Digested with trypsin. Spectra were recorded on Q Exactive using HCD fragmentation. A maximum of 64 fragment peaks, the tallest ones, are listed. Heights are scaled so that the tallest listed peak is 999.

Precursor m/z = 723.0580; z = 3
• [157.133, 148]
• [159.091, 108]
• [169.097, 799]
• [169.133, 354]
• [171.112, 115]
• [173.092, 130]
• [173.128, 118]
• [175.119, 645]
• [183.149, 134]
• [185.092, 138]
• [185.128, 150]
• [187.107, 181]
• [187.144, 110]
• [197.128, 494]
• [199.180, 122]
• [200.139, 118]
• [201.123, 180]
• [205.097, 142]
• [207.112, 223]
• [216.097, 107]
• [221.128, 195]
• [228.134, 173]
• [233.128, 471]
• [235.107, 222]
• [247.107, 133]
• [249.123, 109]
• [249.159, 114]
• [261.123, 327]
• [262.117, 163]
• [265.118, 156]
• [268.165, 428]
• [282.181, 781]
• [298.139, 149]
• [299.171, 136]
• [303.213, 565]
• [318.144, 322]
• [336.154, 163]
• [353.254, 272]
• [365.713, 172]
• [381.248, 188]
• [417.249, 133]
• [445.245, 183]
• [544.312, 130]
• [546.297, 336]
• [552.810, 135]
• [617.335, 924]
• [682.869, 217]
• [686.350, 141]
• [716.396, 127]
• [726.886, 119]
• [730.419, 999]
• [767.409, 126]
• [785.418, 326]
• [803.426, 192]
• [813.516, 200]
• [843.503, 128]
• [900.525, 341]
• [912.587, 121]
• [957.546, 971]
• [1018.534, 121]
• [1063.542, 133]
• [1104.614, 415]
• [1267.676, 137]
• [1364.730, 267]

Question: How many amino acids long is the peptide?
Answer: 20 residues.

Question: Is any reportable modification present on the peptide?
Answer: Nope.

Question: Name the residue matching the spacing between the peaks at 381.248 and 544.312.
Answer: The match is tyrosine (Y): gap 163.064, residue mass 163.063.

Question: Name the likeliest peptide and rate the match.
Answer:
  VPALYTASPYFGGIIANEKR, 98%

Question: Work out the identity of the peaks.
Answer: y1 +R 175.119, y2 +K 303.213, y4 +NE 546.297, y5 +A 617.335, y6 +I 730.419, y6²⁺ 365.713, y7 +I 843.503, y8 +G 900.525, y9 +G 957.546, y10 +F 1104.614, y10²⁺ 552.810, y11 +Y 1267.676, y12 +P 1364.730, y12²⁺ 682.869, b2 +VP 197.128, b3 +A 268.165, b4 +L 381.248, b5 +Y 544.312, b7 +TA 716.396, b8 +S 803.426, b10 +PY 1063.542, b8-H2O 785.418, a2 169.133, a4 353.254, int(AL-CO) 157.133, int(PA) 169.097, int(GI) 171.112, int(TA) 173.092, int(SP) 185.092, int(AL) 185.128, int(FG) 205.097, int(GGI) 228.134, int(PY-CO) 233.128, int(YT-H2O) 247.107, int(PY) 261.123, int(FGG) 262.117, int(YT) 265.118, int(PAL) 282.181, int(IAN) 299.171, int(YTA-H2O) 318.144, int(YTA) 336.154, int(PALY) 445.245

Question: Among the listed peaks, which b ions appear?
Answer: b2, b3, b4, b5, b7, b8 and b10.

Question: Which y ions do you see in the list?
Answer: y1, y2, y4, y5, y6, y7, y8, y9, y10, y11 and y12.